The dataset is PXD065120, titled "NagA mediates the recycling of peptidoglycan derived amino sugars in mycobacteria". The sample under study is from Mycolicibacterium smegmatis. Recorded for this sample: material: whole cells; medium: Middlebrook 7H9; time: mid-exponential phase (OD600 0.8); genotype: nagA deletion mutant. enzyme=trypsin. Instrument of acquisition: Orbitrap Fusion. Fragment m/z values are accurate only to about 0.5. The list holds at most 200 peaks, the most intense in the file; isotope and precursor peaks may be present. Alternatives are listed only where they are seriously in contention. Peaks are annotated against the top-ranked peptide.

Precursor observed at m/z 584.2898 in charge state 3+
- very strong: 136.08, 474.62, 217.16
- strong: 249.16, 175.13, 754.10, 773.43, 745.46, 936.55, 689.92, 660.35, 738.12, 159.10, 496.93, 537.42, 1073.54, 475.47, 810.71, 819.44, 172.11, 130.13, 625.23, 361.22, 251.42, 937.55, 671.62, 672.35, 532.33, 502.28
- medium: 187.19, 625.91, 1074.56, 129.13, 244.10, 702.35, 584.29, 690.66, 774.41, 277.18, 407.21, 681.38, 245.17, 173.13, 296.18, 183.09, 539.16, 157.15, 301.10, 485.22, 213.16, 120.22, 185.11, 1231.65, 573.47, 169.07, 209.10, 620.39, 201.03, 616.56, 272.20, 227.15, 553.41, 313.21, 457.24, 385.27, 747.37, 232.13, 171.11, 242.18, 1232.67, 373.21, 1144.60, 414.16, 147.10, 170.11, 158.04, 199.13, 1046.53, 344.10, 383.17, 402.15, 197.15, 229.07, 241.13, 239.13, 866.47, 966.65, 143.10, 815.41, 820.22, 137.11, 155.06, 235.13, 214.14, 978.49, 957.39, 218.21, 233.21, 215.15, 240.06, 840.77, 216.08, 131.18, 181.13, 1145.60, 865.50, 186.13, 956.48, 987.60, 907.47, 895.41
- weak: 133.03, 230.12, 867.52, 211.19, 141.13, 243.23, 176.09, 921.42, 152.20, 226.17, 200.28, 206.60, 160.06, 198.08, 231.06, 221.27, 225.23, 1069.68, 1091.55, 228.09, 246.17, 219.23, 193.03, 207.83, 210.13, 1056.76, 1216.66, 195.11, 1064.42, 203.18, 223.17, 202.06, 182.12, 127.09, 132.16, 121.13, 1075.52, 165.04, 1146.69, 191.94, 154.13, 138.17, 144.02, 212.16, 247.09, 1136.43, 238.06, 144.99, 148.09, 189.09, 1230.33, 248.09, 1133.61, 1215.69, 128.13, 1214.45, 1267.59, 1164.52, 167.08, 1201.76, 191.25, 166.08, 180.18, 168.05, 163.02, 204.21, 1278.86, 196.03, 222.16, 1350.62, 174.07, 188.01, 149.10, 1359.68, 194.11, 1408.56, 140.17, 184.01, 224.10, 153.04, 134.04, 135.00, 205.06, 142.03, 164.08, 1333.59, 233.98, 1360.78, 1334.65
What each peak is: 175.13 -> y_1, 361.22 -> y_3, 660.35 -> y_5, 773.43 -> y_6, 936.55 -> y_7, 1073.54 -> y_8, 1144.60 -> y_9, 1231.65 -> y_10, 616.56 -> y_10++, 738.12 -> y_12++, 819.44 -> y_13++, 277.18 -> b_2, 815.41 -> b_7, 978.49 -> b_8, 1091.55 -> b_9, 157.15 -> y_1-H2O, 457.24 -> y_4-NH3, 502.28 -> b_4-H2O, 249.16 -> a_2, 537.42 -> y_8++ or b_9-H2O++, 136.08 -> immonium Y, 159.10 -> immonium W, 774.41 -> y_6 iso1, 937.55 -> y_7 iso1, 1074.56 -> y_8 iso1, 1145.60 -> y_9 iso1, 1232.67 -> y_10 iso1
Likeliest peptide: LYDQSAHYLWIGER (high)
Elemental formula: C81H115N21O23
Monoisotopic mass: 1749.8475 Da
Precursor error: +0.1 ppm
Intensity explained: 33%
Cleavages seen: 10 of 13
Source protein: Phospho-2-dehydro-3-deoxyheptonate aldolase AroG (aroG, A0R033)
Residues: 273-286
Order taken from the database: D3-Q4, W10-I11, G12-E13